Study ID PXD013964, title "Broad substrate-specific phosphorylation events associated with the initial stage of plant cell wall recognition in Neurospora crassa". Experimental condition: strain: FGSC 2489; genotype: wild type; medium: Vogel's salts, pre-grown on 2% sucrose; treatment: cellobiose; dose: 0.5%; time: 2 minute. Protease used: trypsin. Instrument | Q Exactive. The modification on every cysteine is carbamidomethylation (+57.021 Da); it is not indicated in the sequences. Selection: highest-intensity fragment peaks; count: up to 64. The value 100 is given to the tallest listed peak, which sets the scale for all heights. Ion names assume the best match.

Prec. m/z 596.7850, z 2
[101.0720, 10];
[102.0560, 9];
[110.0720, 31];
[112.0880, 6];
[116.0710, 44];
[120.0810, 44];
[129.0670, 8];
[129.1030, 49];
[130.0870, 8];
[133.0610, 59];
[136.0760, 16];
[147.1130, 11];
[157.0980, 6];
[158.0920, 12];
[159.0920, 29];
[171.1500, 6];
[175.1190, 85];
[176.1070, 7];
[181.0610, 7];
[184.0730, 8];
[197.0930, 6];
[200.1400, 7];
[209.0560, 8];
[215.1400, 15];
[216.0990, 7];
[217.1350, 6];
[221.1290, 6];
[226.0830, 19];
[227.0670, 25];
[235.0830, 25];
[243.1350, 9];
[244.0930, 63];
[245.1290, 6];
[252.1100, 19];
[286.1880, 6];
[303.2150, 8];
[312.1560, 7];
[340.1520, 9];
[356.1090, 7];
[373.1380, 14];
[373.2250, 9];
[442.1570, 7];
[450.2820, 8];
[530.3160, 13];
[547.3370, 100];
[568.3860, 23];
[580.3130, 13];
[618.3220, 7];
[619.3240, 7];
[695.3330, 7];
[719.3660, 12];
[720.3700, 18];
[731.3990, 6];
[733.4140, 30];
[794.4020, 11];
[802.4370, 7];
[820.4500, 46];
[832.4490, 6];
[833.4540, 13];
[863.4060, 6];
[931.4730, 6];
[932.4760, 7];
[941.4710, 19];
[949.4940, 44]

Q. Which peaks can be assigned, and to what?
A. 175.1190 (y1); 580.3130 (y4); 695.3330 (y5); 794.4020 (y6); 941.4710 (y7); 252.1100 (b2); 158.0920 (y1-NH3); 235.0830 (b2-NH3); 102.0560 (immonium E); 110.0720 (immonium H); 112.0880 (immonium R-NH3); 120.0810 (immonium F); 136.0760 (immonium Y)

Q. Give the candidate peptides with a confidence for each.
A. {"NHFVDYLER": "90%"}

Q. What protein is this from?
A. Uncharacterized protein (NCU09504, U9W2T6), residues 434 to 442.

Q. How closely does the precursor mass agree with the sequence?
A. Calc. m/z 596.7909, error -9.9 ppm.